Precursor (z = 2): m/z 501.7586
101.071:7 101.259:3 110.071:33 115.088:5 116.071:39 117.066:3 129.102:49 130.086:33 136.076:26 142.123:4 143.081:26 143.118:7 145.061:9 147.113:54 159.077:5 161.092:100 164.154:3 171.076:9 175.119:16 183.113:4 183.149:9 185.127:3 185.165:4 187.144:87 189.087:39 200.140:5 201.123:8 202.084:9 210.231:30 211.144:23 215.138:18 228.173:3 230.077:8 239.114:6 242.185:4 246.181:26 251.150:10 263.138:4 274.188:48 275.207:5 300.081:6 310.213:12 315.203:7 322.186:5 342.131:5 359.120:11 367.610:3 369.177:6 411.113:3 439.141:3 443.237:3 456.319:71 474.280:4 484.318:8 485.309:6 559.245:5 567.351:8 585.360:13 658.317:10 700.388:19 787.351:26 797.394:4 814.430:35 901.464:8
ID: TSNDEPLVK (high, 99%)
Molecular formula: C42H71N11O17 | Monoisotopic mass: 1001.5029 Da | Mass error: -0.3 ppm | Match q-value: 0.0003 | Source protein: Bifunctional protein PyrR (pyrR, P39765) | Neutral mass: 1001.503 Da
Ion assignments:
129.102	y1-18
130.086	y1-17
147.113	y1
161.092	a2
171.076	b2-18
189.087	b2
246.181	y2
310.213	internal PLV
342.131	internal DEP
359.120	internal NDE
456.319	y4
567.351	y5-18
585.360	y5
700.388	y6
814.430	y7
901.464	y8

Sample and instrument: The sample under study is from Bacillus subtilis subsp. subtilis str. 168. The sample: strain: 168. Digestion was done with trypsin. Mass spectrometer: Q Exactive.